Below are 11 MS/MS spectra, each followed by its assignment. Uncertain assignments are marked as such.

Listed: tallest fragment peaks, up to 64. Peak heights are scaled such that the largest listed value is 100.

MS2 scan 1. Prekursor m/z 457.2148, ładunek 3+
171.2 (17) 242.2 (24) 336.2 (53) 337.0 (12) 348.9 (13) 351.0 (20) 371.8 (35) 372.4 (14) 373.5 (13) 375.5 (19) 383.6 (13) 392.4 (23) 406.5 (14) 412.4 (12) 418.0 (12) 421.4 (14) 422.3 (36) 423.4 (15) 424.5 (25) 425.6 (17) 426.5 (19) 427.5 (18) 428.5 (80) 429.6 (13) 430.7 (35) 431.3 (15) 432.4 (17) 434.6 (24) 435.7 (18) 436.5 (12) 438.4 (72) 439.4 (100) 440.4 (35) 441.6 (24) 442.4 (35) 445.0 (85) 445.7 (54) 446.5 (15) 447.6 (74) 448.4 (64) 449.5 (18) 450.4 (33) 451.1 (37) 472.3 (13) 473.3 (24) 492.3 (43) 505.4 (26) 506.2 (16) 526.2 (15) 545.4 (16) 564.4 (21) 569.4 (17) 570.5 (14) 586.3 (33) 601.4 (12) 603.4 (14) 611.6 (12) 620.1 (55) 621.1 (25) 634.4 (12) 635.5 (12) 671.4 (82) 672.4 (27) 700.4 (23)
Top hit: KEDVNYQDTEK at M+1 (very strong, 98%)
Interpreted peaks: 375.5 = b6^2 | 392.4 = y6^2 | 439.4 = b7^2 | 451.1 = parent-18^3 | 472.3 = b4 | 492.3 = y4 | 586.3 = b5 | 620.1 = y5

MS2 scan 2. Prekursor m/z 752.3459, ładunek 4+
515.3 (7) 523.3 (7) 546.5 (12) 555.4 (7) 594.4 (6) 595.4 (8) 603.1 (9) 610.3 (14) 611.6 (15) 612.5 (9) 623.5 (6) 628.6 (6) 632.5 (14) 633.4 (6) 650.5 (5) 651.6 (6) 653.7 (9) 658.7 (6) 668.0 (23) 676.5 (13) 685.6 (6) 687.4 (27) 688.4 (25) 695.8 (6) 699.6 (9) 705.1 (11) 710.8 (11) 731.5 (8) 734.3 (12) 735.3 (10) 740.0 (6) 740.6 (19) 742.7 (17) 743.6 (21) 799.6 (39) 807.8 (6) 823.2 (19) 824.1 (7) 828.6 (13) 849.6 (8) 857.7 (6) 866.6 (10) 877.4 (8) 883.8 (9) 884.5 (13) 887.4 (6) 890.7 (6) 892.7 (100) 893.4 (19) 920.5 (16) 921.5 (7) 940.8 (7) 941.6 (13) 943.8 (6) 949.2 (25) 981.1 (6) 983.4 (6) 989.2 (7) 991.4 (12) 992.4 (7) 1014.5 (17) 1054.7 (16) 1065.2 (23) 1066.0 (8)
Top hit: NDRDNYVTMLWNNIQEGHDNINMAK at M+1 (moderate, 75%) or something unlisted (very weak, 25%)
Interpreted peaks: 742.7 = y13^2 | 743.6 = y19^3 | 799.6 = y14^2 | 877.4 = b7 | 892.7 = y15^2 | 949.2 = y16^2 | 1014.5 = y17^2 | 1065.2 = y18^2

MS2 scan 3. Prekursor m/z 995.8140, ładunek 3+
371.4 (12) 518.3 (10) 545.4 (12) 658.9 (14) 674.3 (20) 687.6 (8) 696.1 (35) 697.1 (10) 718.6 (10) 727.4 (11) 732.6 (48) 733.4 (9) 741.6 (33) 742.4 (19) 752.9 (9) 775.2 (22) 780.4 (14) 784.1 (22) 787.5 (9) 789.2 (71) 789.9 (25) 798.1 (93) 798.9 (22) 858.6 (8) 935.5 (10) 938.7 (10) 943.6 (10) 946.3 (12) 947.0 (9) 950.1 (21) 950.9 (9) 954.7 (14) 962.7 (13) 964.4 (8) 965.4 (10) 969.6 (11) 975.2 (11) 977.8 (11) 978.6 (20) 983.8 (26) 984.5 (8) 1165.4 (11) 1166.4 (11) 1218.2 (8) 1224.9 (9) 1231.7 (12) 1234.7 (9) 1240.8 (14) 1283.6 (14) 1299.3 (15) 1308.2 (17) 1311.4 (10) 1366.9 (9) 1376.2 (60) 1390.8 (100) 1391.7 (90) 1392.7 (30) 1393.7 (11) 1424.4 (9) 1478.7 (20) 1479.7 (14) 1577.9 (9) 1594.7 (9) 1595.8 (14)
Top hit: HPEFEAGN[+0.9840]VHTDFIPQYNEQLFPVR (very weak, 35%) or HPEFEAGNVHTDFIPQ[+0.9840]YNEQLFPVR (very weak, 25%) or HPEFEAGNVHTDFIPQYN[+0.9840]EQLFPVR (very weak, 15%) or HPEFEAGNVHTDFIPQYNEQ[+0.9840]LFPVR (very weak, 5%) or something unlisted (very weak, 20%)
Interpreted peaks (top candidate): 371.4 = y3 | 518.3 = y4 | 696.1 = y11^2 | 741.6 = b13^2 | 798.1 = b14^2 | 964.4 = b9-18 | 965.4 = b9-17 | 984.5 = y8-18 | 1234.7 = b21^2 | 1299.3 = b22-18^2 | 1308.2 = b22^2 | 1376.2 = y23^2 | 1390.8 = y11 | 1391.7 = y11+i | 1595.8 = b14

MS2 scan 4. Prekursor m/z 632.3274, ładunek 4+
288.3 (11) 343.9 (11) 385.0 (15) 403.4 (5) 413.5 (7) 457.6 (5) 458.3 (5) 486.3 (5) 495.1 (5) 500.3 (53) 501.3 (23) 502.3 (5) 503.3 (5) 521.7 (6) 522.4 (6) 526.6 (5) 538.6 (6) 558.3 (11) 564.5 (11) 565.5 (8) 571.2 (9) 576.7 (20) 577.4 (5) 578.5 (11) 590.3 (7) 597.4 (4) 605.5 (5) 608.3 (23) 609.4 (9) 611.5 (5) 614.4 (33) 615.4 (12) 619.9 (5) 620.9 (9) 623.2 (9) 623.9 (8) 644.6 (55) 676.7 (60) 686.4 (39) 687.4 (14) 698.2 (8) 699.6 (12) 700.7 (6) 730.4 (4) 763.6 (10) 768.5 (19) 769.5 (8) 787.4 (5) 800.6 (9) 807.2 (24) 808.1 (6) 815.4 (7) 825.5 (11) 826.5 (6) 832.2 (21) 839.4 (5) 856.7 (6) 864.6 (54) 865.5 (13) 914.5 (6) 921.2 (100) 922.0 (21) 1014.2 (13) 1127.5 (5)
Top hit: IRDEN[+0.9840]GEVSQELLDKIWPDLR (strong, 85%) or something unlisted (very weak, 15%)
Interpreted peaks: 288.3 = y2 | 343.9 = b6^2 or y5^2 | 403.4 = y3 | 500.3 = y4 | 576.7 = b15^3 | 578.5 = y9^2 | 614.4 = y15^3 or b16^3 | 620.9 = b11-18^2 | 676.7 = b17^3 | 686.4 = y5 or b6 | 699.6 = y11^2 | 763.6 = y12^2 | 800.6 = b14^2 | 807.2 = y13^2 | 815.4 = b7 | 856.7 = y14^2 | 864.6 = b15^2 | 914.5 = b8 | 921.2 = y15^2 or b16^2 | 1014.2 = b17^2

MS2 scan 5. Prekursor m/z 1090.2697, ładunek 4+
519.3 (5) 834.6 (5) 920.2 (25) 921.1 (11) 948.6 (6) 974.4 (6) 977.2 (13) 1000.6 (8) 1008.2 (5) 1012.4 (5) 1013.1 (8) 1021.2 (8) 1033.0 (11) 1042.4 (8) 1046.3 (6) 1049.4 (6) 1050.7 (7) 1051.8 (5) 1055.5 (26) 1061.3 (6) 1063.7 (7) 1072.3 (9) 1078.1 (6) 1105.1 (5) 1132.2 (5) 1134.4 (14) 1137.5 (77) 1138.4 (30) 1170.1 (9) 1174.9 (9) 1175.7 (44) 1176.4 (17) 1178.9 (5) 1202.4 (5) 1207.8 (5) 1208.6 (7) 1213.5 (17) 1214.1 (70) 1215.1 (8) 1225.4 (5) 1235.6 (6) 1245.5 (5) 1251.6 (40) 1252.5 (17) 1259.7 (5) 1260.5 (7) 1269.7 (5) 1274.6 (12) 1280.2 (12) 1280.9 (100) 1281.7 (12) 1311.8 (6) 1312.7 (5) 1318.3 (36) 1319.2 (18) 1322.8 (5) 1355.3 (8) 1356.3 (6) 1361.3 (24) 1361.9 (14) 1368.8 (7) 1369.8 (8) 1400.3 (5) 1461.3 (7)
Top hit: YLELSLDNPYNDNDSHSLSVQNPGQSTPTEYKEIDFVK at M+1 (moderate, 65%) or YLELSLDNPYNDNDSHSLSVQN[+0.9840]PGQSTPTEYKEIDFVK (very weak, 10%) or YLELSLDNPYNDN[+0.9840]DSHSLSVQNPGQSTPTEYKEIDFVK (very weak, 10%) or something unlisted (very weak, 15%)
Interpreted peaks (top candidate): 519.3 = b4 | 834.6 = b7 | 920.2 = y16^2 | 948.6 = b8 | 977.2 = y17^2 | 1134.4 = y20^2 | 1137.5 = y30^3 | 1208.6 = b10 | 1318.3 = y35^3 | 1322.8 = b11 | 1361.3 = y36^3 | 1368.8 = y11

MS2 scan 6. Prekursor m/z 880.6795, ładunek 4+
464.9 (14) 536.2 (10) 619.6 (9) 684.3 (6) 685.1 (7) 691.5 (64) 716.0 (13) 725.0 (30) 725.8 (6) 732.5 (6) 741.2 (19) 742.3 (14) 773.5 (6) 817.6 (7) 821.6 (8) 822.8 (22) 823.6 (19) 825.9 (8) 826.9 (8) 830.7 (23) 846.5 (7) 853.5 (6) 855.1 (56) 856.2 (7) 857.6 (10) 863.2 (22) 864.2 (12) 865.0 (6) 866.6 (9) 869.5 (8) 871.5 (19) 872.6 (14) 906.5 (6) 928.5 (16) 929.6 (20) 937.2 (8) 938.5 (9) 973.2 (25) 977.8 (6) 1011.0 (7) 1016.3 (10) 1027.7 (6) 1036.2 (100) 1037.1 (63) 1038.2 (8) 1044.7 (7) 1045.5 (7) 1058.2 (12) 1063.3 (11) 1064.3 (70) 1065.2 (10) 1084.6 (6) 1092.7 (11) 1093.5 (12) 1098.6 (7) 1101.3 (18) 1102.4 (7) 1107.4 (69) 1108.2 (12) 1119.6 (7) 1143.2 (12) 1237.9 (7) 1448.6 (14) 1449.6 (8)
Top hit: SLEGSENSKGTDNEPTDLYDEPLVPVSSKPSVK at M+1 (weak, 50%) or SLEGSEN[+0.9840]SKGTDNEPTDLYDEPLVPVSSKPSVK (very weak, 15%) or SLEGSENSKGTDN[+0.9840]EPTDLYDEPLVPVSSKPSVK (very weak, 10%) or something unlisted (very weak, 25%)
Interpreted peaks (top candidate): 464.9 = y9^2 | 691.5 = y19^3 | 725.0 = b14^2 | 732.5 = y7 | 773.5 = b15^2 | 863.2 = y24^3 | 928.5 = y9 | 937.2 = y17^2 | 973.2 = y27^3 | 1027.7 = y10 | 1036.2 = y19^2 | 1064.3 = y30^3 | 1107.4 = y31^3 | 1448.6 = b14 | 1449.6 = b14+i

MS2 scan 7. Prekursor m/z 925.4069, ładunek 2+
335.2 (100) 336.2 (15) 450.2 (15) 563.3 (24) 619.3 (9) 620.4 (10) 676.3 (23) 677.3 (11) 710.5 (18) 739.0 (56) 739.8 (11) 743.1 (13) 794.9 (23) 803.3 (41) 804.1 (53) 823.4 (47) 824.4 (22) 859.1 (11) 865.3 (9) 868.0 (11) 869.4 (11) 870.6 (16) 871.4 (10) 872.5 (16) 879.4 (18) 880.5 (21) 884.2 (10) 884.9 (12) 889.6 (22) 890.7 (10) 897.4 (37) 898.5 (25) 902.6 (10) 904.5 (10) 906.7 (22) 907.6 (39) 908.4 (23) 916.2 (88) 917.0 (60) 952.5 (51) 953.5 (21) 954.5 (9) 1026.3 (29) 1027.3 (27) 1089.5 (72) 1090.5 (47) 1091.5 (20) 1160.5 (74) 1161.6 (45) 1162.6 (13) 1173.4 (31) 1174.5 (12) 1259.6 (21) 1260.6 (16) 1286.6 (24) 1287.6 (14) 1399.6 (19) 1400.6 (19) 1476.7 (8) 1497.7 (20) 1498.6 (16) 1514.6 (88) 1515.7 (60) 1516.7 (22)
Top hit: NEEGC[+57.0215]VAHEFIIDC[+57.0215]R at M+1 (very strong, 99%)
Interpreted peaks: 335.2 = y2 | 450.2 = y3 | 563.3 = y4 | 676.3 = y5 | 677.3 = y5+i | 710.5 = y11^2 | 739.0 = y12^2 | 803.3 = y13^2 | 823.4 = y6 | 824.4 = y6+i | 859.1 = y14-18^2 | 868.0 = y14^2 | 869.4 = a8 | 897.4 = b8 | 898.5 = b8+i | 916.2 = parent-18^2 | 952.5 = y7 | 953.5 = y7+i | 1026.3 = b9 | 1089.5 = y8 | 1090.5 = y8+i | 1160.5 = y9 | 1161.6 = y9+i | 1173.4 = b10 | 1174.5 = b10+i | 1259.6 = y10 | 1260.6 = y10+i | 1286.6 = b11 | 1287.6 = b11+i | 1399.6 = b12 | 1400.6 = b12+i | 1476.7 = y12 | 1497.7 = b13-17 | 1498.6 = b13-17+i | 1514.6 = b13 | 1515.7 = b13+i

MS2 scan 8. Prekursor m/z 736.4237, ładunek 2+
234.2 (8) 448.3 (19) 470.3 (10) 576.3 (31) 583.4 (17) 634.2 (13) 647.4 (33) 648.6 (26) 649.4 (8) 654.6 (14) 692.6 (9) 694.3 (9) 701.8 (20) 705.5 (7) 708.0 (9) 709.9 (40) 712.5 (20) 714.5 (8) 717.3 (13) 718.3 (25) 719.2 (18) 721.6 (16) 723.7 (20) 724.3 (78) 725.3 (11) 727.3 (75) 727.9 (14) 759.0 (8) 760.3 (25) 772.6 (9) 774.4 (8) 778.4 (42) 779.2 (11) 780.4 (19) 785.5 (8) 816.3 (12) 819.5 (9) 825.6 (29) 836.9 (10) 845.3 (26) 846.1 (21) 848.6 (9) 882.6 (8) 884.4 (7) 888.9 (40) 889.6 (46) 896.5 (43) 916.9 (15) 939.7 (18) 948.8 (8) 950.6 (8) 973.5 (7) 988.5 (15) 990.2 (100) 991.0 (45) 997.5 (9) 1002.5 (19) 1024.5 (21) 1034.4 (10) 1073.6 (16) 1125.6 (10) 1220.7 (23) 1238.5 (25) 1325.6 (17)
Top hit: ALN[+0.9840]VAIELAQTLSK (strong, 95%)
Interpreted peaks: 234.2 = y2 | 448.3 = y4 | 470.3 = b5 | 576.3 = y5 | 583.4 = b6 | 647.4 = y6 | 694.3 = b7-18 | 712.5 = b7 | 727.3 = parent-18^2 | 760.3 = y7 | 825.6 = b8 | 889.6 = y8 | 896.5 = b9 | 1002.5 = y9 | 1024.5 = b10 | 1073.6 = y10 | 1125.6 = b11 | 1220.7 = b12-18 | 1238.5 = b12 | 1325.6 = b13

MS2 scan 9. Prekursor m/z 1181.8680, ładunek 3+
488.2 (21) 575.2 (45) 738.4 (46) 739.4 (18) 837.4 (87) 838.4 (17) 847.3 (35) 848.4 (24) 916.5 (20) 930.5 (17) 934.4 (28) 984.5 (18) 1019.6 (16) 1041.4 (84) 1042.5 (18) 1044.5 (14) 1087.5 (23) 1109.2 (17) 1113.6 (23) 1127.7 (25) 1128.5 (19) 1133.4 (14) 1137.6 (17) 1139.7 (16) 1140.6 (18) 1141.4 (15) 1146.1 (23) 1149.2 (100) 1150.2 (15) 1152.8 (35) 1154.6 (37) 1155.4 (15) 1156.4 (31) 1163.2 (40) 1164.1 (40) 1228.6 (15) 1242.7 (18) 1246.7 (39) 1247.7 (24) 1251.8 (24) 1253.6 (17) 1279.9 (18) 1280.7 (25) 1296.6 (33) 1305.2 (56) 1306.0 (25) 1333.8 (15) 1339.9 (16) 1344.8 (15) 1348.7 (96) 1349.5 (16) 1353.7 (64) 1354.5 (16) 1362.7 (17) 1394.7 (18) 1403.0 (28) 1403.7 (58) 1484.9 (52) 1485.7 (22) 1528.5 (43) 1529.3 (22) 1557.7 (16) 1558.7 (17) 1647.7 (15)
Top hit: IVYEEGGVSPAGSPSQENDDEEVLGFVYSPDEK at M+1 (weak, 45%) or IVYEEGGVSPAGSPSQEN[+0.9840]DDEEVLGFVYSPDEK (very weak, 30%) or IVYEEGGVSPAGSPSQ[+0.9840]ENDDEEVLGFVYSPDEK (very weak, 10%) or something unlisted (very weak, 15%)
Interpreted peaks (top candidate): 488.2 = y4 | 575.2 = y5 | 738.4 = y6 | 739.4 = y6+i | 837.4 = y7 | 838.4 = y7+i | 847.3 = b8 | 848.4 = b8+i | 916.5 = b9-18 | 934.4 = b9 | 984.5 = y8 | 1041.4 = y9 | 1042.5 = y9+i | 1137.6 = y10-17 | 1149.2 = y20^2 | 1154.6 = y10 | 1155.4 = y10+i | 1228.6 = b13-18 | 1242.7 = b24-18^2 | 1246.7 = b13 | 1247.7 = b13+i | 1251.8 = b24^2 | 1253.6 = y11 | 1279.9 = b25^2 | 1305.2 = y24^2 | 1344.8 = b26-18^2 | 1348.7 = y25^2 | 1353.7 = b26^2 | 1484.9 = b28^2 | 1528.5 = b29^2 | 1558.7 = b16

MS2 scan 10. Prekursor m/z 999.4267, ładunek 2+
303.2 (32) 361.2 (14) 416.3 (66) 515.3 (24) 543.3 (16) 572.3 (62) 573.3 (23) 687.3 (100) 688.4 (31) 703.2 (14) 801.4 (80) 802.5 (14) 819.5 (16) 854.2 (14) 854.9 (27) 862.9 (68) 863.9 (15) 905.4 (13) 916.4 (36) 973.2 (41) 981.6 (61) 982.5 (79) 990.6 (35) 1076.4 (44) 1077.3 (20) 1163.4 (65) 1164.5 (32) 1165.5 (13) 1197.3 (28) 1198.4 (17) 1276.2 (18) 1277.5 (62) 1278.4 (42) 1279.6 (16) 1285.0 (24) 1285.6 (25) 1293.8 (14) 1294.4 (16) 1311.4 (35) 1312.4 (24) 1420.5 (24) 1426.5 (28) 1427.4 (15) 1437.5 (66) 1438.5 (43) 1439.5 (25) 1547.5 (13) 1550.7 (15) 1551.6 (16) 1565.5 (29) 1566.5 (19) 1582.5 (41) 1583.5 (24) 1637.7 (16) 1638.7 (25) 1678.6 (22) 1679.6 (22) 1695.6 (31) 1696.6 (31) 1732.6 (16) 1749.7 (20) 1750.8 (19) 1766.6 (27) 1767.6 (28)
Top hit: C[+57.0215]LSSLC[+57.0215]NSC[+57.0215]DNN[+0.9840]GVLAGR (very strong, 98%)
Interpreted peaks: 303.2 = y3 | 361.2 = b3 | 416.3 = y4 | 515.3 = y5 | 543.3 = b5-18 | 572.3 = y6 | 573.3 = y6+i | 687.3 = y7 | 688.4 = y7+i | 703.2 = b6-18 | 801.4 = y8 | 802.5 = y8+i | 819.5 = y15^2 | 862.9 = y16^2 | 905.4 = b8-17 | 916.4 = y9 | 990.6 = parent-18^2 | 1076.4 = y10 | 1077.3 = y10+i | 1163.4 = y11 | 1164.5 = y11+i | 1197.3 = b10 | 1198.4 = b10+i | 1277.5 = y12 | 1278.4 = y12+i | 1294.4 = b11-17 | 1311.4 = b11 | 1312.4 = b11+i | 1420.5 = y13-17 | 1426.5 = b12 | 1427.4 = b12+i | 1437.5 = y13 | 1438.5 = y13+i | 1550.7 = y14 | 1551.6 = y14+i | 1565.5 = b14-17 | 1566.5 = b14-17+i | 1582.5 = b14 | 1583.5 = b14+i | 1637.7 = y15 | 1678.6 = b15-17 | 1679.6 = b15-17+i | 1695.6 = b15 | 1696.6 = b15+i | 1749.7 = b16-17 | 1750.8 = b16-17+i | 1766.6 = b16 | 1767.6 = b16+i

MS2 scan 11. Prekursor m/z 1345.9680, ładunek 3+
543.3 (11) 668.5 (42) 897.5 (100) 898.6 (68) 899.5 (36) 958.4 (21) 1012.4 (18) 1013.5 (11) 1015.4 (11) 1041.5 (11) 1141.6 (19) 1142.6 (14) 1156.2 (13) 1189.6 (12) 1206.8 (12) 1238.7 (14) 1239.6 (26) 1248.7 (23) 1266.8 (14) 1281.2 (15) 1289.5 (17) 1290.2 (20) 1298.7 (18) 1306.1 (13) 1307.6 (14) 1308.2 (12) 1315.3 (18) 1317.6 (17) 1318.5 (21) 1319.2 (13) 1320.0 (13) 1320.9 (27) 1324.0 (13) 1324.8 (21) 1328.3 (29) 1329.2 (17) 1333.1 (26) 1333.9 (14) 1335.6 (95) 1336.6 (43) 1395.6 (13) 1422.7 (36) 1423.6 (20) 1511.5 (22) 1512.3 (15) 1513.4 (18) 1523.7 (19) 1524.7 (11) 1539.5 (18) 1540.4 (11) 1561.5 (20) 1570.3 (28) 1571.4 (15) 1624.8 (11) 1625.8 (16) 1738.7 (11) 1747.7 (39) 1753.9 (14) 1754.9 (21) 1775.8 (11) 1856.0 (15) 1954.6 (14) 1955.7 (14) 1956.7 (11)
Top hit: VAGTDHFTEGPPGEGTSLTVN[+0.9840]NQTTTSPPEDPWAGPELK (very weak, 30%) or VAGTDHFTEGPPGEGTSLTVNN[+0.9840]QTTTSPPEDPWAGPELK (very weak, 25%) or VAGTDHFTEGPPGEGTSLTVNNQ[+0.9840]TTTSPPEDPWAGPELK (very weak, 15%) or VAGTDHFTEGPPGEGTSLTVNNQTTTSPPEDPWAGPELK at M+1 (very weak, 10%) or something unlisted (very weak, 20%)
Interpreted peaks (top candidate): 543.3 = y5 | 668.5 = y12^2 | 897.5 = y8 | 898.6 = y8+i | 958.4 = b9 | 1012.4 = y9 | 1013.5 = y9+i | 1015.4 = b10 | 1141.6 = y10 | 1142.6 = y10+i | 1156.2 = b23^2 | 1189.6 = y22-18^2 | 1206.8 = b24^2 | 1238.7 = y11 | 1289.5 = y37^3 | 1298.7 = b26-18^2 | 1307.6 = b26^2 | 1317.6 = y12-18 | 1335.6 = y12 | 1336.6 = y12+i | 1395.6 = b14 | 1422.7 = y13 | 1423.6 = y13+i | 1511.5 = y29^2 | 1523.7 = y14 | 1524.7 = y14+i | 1570.3 = b31^2 | 1624.8 = y15 | 1738.7 = b34-17^2 or b34-18^2 | 1747.7 = b34^2 | 1753.9 = b18 | 1775.8 = b35^2

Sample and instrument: The sample was taken from Magallana gigas. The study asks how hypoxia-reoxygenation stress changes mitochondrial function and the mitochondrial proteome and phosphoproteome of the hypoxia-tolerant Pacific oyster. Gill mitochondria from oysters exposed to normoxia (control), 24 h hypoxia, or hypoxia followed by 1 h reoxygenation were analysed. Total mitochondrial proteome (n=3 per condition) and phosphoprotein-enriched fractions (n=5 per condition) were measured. The protein sample was treated with trypsin for digestion. Fragments were measured at unit resolution, so match them within 0.5 m/z.